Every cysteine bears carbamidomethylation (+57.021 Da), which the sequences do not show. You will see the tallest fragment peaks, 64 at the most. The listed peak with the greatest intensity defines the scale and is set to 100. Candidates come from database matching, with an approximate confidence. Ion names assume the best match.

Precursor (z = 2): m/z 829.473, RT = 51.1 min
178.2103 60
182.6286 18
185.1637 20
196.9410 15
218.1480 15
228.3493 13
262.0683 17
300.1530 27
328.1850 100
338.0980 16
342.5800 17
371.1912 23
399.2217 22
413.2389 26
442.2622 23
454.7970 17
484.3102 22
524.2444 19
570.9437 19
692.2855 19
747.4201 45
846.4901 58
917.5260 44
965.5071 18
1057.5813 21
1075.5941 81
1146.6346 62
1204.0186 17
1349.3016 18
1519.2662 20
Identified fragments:
218.1480,y2 +AK
747.4201,y7
846.4901,y8 +V
917.5260,y9 +A
1075.5941,y11 +GT
1146.6346,y12 +A
328.1850,b3 +VLD
442.2622,y4-H2O
1057.5813,y11-H2O
185.1637,a2
300.1530,int. DLA
371.1912,int. DLAA
413.2389,int. LDLA
Proposed peptide: VLDLAAGTAVSTVELAK (90%)
Chemical formula: C73H128N18O25 | Matched intensity: 61% | Backbone bonds with an ion: 7 of 16 | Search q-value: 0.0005 | Protein: Demethylmenaquinone methyltransferase (menG, A0QRH1) | Location: 55-71 | Organism: Mycolicibacterium smegmatis | Order not fixed by the main ion series: V1-D3, L4-A5, G7-T8, S11-L15, A16-K17

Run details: organism=Mycolicibacterium smegmatis. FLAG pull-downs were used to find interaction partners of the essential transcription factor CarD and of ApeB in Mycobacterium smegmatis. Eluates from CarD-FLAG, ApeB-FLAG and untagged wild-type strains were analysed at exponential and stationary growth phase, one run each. Recorded for this sample: material: cells; genotype: CarD-FLAG; treatment: anhydrotetracycline induction; dose: 1 ng/mL anhydrotetracycline; time: stationary phase (24 h); medium: Middlebrook 7H9 with 0.2% glycerol and 0.05% Tween 80; extract: anti-FLAG immunoprecipitation eluate. Digestion protease: trypsin. Acquisition: HCD on Orbitrap Fusion Lumos.